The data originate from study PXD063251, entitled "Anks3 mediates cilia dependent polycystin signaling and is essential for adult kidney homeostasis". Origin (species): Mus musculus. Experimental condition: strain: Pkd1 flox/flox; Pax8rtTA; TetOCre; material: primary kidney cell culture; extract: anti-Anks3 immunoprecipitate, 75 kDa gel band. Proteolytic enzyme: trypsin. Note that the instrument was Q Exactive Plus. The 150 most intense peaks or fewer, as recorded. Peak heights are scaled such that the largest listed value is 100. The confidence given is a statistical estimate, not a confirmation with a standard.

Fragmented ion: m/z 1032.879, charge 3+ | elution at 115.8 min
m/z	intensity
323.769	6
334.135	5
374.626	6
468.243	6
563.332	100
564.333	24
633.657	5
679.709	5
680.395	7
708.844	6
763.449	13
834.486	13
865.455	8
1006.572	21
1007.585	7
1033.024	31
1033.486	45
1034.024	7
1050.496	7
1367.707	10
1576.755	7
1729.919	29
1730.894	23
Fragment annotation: 563.332 = y5; 763.449 = y7; 834.486 = y8; 1006.572 = y10; 1729.919 = y17; 865.455 = y17(2+); 564.333 = y5+i
Peptide matches:
- GADGKPPSLTLAASTPGPEETLTAATVPPPPR (60%)
Measured neutral mass: 3095.615 Da